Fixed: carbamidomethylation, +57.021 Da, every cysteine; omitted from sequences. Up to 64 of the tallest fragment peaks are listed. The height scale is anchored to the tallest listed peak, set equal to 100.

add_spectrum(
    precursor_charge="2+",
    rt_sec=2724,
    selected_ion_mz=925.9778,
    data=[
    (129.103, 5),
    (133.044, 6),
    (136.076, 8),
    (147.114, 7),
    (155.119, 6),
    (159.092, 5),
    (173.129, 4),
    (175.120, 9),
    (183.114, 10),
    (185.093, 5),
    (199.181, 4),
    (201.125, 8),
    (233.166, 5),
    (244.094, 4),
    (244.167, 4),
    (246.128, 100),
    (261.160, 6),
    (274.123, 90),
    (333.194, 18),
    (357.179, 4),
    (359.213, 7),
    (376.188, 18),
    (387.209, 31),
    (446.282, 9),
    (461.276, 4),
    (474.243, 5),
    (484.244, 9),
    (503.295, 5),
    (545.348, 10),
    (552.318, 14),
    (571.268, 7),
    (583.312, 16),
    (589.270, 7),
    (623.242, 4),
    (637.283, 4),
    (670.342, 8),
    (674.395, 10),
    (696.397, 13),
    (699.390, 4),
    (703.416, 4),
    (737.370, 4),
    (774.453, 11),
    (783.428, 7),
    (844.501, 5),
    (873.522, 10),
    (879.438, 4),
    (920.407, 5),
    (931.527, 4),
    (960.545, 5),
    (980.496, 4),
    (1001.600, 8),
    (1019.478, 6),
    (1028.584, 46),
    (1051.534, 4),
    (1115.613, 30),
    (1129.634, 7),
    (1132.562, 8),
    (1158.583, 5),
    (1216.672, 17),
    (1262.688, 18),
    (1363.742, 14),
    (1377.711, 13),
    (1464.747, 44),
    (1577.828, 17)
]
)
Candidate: CLISDFSPSGLEVIWK
ID confidence: 0.99
Alternative assignments: none close
Mods: only the fixed ones | Molecular formula: C85H131N19O25S | Calculated mass: 1849.9284 Da | Precursor mass error: +6.8 ppm | Intensity explained: 68% | Bond coverage: 13 of 15 | Precursor neutral mass: 1849.941 Da | Cleavage: one end was not made by the enzyme | Order taken from the database: C1-L2, G10-L11
Fragment ions:
- 129.103: y1-18
- 133.044: a1
- 147.114: y1
- 159.092: imm W
- 173.129: int(IS-28)
- 183.114: int(IS-18)
- 185.093: int(SP)
- 201.125: int(IS)
- 246.128: a2
- 274.123: b2
- 333.194: y2
- 359.213: a3
- 387.209: b3
- 446.282: y3
- 474.243: b4
- 484.244: int(PSGLE)
- 545.348: y4
- 583.312: int(PSGLEV)
- 589.270: b5
- 674.395: y5
- 844.501: y7
- 931.527: y8
- 1028.584: y9
- 1115.613: y10
- 1262.688: y11
- 1377.711: y12
- 1464.747: y13
- 1577.828: y14

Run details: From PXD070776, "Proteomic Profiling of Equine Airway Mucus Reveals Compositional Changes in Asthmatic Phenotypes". The sample comes from Equus caballus. Sample conditions: material: airway mucus from bronchoalveolar lavage fluid; extract: Alcian Blue precipitated mucus pellet, FASP tryptic digest. Proteolytic enzyme: trypsin. Instrument: Q Exactive HF (fragmentation by HCD).